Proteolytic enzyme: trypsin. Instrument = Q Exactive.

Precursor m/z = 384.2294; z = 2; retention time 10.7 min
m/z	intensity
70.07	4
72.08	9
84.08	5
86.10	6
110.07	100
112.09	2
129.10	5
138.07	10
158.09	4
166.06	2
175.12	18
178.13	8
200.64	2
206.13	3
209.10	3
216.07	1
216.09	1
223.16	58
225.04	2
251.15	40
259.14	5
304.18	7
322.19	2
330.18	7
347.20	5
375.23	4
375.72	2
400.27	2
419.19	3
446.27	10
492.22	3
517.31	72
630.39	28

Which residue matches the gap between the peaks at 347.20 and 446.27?
The step is 99.07; valine (V) has residue mass 99.07 and matches it.

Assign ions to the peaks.
  72.08 immonium V
  86.10 immonium L/I
  110.07 immonium H
  112.09 immonium R-NH3
  158.09 y1-NH3
  175.12 y1
  223.16 a2
  251.15 b2
  259.14 y2-NH3
  304.18 b3-H2O
  322.19 b3
  330.18 y3-NH3
  347.20 y3
  375.23 prec-H2O²⁺
  446.27 y4
  517.31 y5
  630.39 y6

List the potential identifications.
HLAVATR
Estimated confidence: secure, 99%

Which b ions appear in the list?
b2 and b3.

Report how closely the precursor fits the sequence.
The mass error is -0.9 ppm, as the calculated m/z is 384.2298.